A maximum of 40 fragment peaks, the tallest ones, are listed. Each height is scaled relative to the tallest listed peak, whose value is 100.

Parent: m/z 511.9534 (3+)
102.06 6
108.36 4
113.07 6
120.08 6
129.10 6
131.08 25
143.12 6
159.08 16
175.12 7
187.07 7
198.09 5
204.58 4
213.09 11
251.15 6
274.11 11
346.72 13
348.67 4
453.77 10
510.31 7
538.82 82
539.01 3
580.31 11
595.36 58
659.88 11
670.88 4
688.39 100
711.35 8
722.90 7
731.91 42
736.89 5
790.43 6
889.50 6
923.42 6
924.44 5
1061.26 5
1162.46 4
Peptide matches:
1. ASGEIGIVDRIFTR [high, 99%]
Mods: none
Share of listed intensity explained: 81%
Backbone bonds with an ion: 9 of 13
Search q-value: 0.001
Measured neutral mass: 1532.838 Da
Cleavage: one end was not made by the enzyme
Identified fragments: 175.12: y1, 346.72: y5++, 453.77: y7++, 510.31: y8++, 538.82: y9++, 595.36: y10++, 659.88: y11++, 688.39: y12++, 731.91: y13++, 159.08: b2, 790.43: y6-NH3, 889.50: y7-NH3, 722.90: y13-H2O++, 198.09: b3-H2O, 131.08: a2, 187.07: int. GE, 274.11: int. SGE, 102.06: Imm-E, 120.08: Imm-F

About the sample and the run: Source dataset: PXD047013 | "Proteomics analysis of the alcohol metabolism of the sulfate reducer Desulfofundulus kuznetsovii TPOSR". Sample: Desulfofundulus sp. TPOSR. Recorded for this sample: strain: TPOSR (DSM 110707); genome: GCF_011393055.1; material: cells; treatment: methanol (20 mM) as electron donor; time: mid-exponential phase. Digestion protease: trypsin. The instrument in this experiment was Orbitrap Exploris 480; ions were fragmented by HCD.